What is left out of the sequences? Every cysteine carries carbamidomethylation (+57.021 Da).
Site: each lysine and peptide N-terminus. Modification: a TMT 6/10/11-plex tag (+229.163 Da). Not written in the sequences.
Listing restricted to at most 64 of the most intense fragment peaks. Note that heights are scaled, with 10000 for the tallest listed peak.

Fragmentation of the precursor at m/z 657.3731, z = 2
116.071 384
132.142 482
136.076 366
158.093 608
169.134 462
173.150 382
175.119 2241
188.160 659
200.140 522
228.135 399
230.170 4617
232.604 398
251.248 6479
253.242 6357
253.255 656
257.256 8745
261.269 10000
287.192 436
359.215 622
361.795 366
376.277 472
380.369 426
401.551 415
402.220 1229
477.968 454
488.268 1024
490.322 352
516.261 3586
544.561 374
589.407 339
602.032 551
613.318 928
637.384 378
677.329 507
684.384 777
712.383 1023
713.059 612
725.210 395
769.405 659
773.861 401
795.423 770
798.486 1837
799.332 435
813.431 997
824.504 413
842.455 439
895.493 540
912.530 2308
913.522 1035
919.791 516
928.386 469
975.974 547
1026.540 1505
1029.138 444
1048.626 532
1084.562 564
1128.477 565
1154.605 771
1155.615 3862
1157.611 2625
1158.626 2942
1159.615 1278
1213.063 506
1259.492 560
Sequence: GDNPVTVNIR
Probability correct: 0.99
Mods: only the fixed ones; Calculated mass: 1312.7302 Da; Precursor mass error: +1.1 ppm; Bonds covered: 8 of 9; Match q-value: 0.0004; Protein: VWFD domain-containing protein (MGAL_10B075027, A0A8B6DL53); Observed mass: 1312.732 Da; Order not shown by the fragments: V7-N8
Annotated peaks: tag ion = 230.170, b3 = 516.261, y8 = 912.530, y1 = 175.119, y7 = 798.486, b8 = 1026.540, b2 = 402.220, a3 = 488.268, b5 = 712.383, b6 = 813.431, b4 = 613.318, a5 = 684.384, b6-18 = 795.423, y1-17 = 158.093, y8-17 = 895.493, b1 = 287.192

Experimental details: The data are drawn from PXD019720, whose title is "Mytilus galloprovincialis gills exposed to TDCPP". This sample is of Mytilus galloprovincialis origin. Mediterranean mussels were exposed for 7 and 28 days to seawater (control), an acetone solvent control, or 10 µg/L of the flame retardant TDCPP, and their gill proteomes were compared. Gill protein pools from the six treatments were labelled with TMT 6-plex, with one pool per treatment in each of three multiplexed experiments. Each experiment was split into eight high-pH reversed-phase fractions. Conditions of this sample: run type: fraction series; material: gills; mixed conditions: control, solvent control (acetone) and TDCPP 10 µg/L at 7 and 28 days; extract: high pH reversed-phase peptide fraction; fraction: fraction 3. The digesting enzyme was trypsin. Spectra were acquired on LTQ Orbitrap Elite.